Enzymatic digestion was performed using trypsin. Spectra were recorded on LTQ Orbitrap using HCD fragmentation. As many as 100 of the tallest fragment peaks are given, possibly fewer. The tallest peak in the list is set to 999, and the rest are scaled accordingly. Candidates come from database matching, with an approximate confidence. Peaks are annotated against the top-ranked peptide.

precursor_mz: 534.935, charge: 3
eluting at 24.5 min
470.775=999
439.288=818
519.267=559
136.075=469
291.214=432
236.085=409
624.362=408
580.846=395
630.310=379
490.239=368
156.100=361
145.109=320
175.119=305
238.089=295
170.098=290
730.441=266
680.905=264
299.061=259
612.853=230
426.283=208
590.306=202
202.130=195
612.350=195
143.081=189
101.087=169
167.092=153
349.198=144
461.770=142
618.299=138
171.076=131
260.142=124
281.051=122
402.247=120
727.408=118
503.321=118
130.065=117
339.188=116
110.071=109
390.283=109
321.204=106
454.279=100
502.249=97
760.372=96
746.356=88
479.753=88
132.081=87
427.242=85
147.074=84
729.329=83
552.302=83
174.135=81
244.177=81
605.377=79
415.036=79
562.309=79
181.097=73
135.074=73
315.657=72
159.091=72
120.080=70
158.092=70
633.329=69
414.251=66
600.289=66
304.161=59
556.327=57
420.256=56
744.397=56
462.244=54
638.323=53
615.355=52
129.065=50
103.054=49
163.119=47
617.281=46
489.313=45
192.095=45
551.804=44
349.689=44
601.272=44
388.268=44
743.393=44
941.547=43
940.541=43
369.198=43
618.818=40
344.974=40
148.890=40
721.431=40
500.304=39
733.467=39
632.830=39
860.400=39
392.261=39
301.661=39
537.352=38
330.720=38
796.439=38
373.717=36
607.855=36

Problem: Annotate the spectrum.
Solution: {"175.12": "y1 +R", "304.16": "y2 +E", "490.24": "y3 +W", "618.30": "y4 +Q", "746.36": "y5 +Q", "860.40": "y6 +N", "339.19": "b1 +(itraq4)-H(cam)", "170.10": "b1(2+)", "502.25": "b2 +Y", "630.31": "b3 +Q", "315.66": "b3(2+)", "743.39": "b4 +I", "158.09": "y1-NH3", "600.29": "y4-H2O", "601.27": "y4-NH3", "729.33": "y5-NH3", "110.07": "H immonium", "136.08": "Y immonium", "159.09": "W immonium", "145.11": "tag ion"}

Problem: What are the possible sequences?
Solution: (itraq4)-H(cam)YQINQQWER
Confidence: very likely

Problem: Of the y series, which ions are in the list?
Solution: y1, y2, y3, y4, y5 and y6.

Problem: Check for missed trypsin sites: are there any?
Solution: Missed cleavages: none.

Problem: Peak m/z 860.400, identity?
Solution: m/z 860.400 is labelled y6, which refers to the last 6 residues (NQQWER), charge 1+.